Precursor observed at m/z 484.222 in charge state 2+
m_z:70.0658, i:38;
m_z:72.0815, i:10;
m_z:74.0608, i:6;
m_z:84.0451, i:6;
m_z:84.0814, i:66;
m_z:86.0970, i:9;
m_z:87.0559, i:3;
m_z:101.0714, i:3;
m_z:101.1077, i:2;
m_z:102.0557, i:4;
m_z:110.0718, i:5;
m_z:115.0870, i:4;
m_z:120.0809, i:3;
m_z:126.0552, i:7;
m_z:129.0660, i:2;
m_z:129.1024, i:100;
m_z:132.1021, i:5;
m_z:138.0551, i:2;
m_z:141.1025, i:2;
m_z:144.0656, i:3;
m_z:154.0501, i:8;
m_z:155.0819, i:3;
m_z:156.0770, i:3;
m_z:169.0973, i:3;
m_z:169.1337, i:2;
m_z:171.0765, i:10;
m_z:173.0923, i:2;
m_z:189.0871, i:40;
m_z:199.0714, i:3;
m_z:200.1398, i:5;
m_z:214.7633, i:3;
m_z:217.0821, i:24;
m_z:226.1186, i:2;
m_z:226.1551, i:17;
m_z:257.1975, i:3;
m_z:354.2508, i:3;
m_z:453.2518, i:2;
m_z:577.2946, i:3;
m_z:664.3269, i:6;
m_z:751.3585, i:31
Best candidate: SESSSRDSL
Probability: 99%
Alternatives: none
Calculated monoisotopic mass: 966.4254 Da | Bonds covered: 4 of 8 | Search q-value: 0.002 | Species: Homo sapiens
Identified fragments: [(132.1021, "y1 +L"), (577.2946, "y5"), (664.3269, "y6 +S"), (751.3585, "y7 +S"), (217.0821, "b2 +SE"), (199.0714, "b2-H2O"), (189.0871, "a2"), (84.0451, "immonium E-H2O"), (86.0970, "immonium L/I"), (102.0557, "immonium E")]

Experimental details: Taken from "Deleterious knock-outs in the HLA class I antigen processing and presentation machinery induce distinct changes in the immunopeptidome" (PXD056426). The sample material stems from Homo sapiens. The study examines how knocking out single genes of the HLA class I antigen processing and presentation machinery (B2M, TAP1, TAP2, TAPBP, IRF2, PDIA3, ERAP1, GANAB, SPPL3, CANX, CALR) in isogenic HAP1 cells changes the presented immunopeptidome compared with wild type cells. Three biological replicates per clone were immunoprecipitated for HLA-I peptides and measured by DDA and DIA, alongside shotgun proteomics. Sample conditions: strain: HAP1; material: cultured cells; extract: HLA class I immunopeptides (W6/32 immunoprecipitation). Enzyme: none (no digestion step). The peptide ions were fragmented by HCD; the mass spectrometer was Q Exactive HF.